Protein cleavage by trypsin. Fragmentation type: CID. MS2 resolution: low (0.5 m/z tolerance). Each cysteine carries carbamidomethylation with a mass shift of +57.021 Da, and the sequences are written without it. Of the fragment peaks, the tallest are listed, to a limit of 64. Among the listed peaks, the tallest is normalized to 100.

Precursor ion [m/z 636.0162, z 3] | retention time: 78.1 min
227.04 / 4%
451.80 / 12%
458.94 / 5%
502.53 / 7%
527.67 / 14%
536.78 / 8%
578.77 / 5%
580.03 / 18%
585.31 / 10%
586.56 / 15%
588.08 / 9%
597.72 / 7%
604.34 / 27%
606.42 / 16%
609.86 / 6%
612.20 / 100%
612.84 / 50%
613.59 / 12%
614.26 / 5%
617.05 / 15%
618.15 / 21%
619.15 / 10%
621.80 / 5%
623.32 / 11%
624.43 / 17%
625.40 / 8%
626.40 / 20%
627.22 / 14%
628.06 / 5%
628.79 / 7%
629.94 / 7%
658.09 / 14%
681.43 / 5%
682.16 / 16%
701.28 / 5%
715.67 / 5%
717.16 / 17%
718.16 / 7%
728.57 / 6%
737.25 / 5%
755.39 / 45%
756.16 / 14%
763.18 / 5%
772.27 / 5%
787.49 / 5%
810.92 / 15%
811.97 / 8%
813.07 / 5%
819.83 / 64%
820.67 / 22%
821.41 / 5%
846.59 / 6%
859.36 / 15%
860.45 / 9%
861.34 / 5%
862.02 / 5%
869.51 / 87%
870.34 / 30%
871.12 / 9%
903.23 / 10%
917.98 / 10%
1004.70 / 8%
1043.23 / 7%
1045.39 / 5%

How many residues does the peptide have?
Residues: 17.

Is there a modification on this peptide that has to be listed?
No, there is none to report.

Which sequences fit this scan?
1. APVEFNPFTSVLDTLKK - 99%

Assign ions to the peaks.
y5+ 604.34 | y6+ 717.16 | y12++ 682.16 | y14++ 819.83 | y15++ 869.51 | y15+++ 580.03 | y16++ 917.98 | y16+++ 612.20 | b6+ 658.09 | b8++ 451.80 | y14-H2O++ 810.92 | b7-H2O+ 737.25 | b10-H2O++ 536.78 | y13++ or b7+ 755.39 | y6+ M+1 718.16

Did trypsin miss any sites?
1, namely after K16.

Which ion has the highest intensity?
Peak at m/z 612.20, assigned y16+++: the last 16 residues (PVEFNPFTSVLDTLKK), charge 3+.